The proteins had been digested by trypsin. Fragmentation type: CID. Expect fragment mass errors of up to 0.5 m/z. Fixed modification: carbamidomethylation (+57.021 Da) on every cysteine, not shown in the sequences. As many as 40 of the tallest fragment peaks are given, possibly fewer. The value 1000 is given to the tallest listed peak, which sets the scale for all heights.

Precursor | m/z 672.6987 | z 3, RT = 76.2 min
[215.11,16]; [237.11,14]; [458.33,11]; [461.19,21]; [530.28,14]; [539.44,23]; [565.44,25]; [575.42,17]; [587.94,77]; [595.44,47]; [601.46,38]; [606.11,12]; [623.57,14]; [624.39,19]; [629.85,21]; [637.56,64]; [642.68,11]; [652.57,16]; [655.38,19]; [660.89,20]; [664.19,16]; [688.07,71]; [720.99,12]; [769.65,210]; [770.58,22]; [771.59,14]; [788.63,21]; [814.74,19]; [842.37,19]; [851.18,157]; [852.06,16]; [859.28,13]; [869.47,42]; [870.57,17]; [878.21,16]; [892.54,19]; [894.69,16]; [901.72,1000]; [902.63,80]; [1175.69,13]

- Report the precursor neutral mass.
  The calculation (m/z − 1.00728) × 3 returns 2015.074 Da.

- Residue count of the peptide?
  The peptide has 18 residues.

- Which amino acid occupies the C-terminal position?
  It is lysine (K).

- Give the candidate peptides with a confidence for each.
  {"TITYYTVPHAPAQDIVVK": "99%"}

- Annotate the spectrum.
  461.19 (b4-H2O), 565.44 (b10-H2O++), 587.94 (y11++), 601.46 (y16+++), 637.56 (y12++), 688.07 (y13++), 769.65 (y14++), 851.18 (y15++), 869.47 (y8), 870.57 (y8 isotope), 901.72 (y16++)